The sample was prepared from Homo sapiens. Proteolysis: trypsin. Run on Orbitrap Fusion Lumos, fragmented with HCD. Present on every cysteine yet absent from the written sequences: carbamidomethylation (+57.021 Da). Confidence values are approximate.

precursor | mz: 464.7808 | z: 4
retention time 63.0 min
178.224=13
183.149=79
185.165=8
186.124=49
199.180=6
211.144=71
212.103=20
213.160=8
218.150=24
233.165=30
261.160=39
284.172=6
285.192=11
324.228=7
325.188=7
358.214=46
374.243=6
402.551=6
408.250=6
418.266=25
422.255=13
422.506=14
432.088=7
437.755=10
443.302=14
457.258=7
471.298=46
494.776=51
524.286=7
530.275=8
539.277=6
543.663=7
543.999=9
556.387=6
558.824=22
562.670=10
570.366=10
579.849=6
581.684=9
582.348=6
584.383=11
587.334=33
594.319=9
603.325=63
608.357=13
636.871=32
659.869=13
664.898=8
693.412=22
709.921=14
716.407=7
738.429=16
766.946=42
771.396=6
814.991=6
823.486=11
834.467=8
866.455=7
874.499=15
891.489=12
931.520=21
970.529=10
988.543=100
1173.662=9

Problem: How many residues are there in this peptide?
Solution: Length: 17 residues.

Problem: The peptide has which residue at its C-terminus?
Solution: Lysine, K.

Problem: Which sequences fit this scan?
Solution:
1. IPLFLVGKPGSSK(+114.04)SLAK, 0.99

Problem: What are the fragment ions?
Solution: a2 = 183.149; internal-LV-CO = 185.165; internal-GK = 186.124; b2 = 211.144; internal-LV = 213.160; y2 = 218.150; internal-LF-CO = 233.165; internal-LF = 261.160; internal-VGK = 285.192; b3 = 324.228; internal-PLF = 358.214; internal-LFL = 374.243; y4 = 418.266; a4 = 443.302; b4 = 471.298; y9++ = 494.776; a5 = 556.387; y10++ = 558.824; internal-PLFLV = 570.366; y16+++ = 581.684; b5 = 584.383; y11++ = 587.334; y12++ = 636.871; y13++ = 693.412; y14++ = 766.946; y15++ = 823.486; y7 = 834.467; y8 = 891.489; y9-H2O = 970.529; y9 = 988.543; y11 = 1173.662

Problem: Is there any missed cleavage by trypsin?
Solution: None present.

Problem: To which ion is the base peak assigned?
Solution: m/z: 988.543 | Ion: y9 | Description: the last 9 residues (PGSSKSLAK), charge 1+

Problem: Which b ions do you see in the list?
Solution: b2, b3, b4 and b5.